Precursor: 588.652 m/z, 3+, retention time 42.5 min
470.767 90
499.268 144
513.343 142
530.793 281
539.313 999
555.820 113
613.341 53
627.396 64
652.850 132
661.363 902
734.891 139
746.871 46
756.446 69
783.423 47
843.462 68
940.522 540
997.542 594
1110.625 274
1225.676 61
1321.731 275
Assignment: PTPFPNLGPSENPLKR (prob. 0.99)
Elemental formula: C80H126N22O23; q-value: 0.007; From protein: Interferon regulatory factor 3 (IRF3, Q14653); Location: 179-194; Taxon: Homo sapiens; Precursor neutral mass: 1762.934 Da; Termini: one end was not made by the enzyme; Stretches of unproven order: P1-T2, P5-N6, P13-R16
Peak labels:
470.767 90 y8++
499.268 144 y9++
513.343 142 y4+
530.793 281 ?
539.313 999 ?
555.820 113 y10++
613.341 53 ?
627.396 64 y5+
652.850 132 y12-NH3++
661.363 902 y12++
734.891 139 y13++
746.871 46 ?
756.446 69 y6+
783.423 47 y14++
843.462 68 y7+
940.522 540 y8+
997.542 594 y9+
1110.625 274 y10+
1225.676 61 ?
1321.731 275 y12+

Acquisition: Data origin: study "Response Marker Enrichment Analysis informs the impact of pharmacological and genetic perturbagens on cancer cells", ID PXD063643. organism=Homo sapiens. Sample conditions: strain: MV4-11; material: acute myeloid leukaemia cell line cells; health: acute myeloid leukaemia; extract: phosphopeptide enrichment (TiO2). The protease used was trypsin. Instrument: Q Exactive.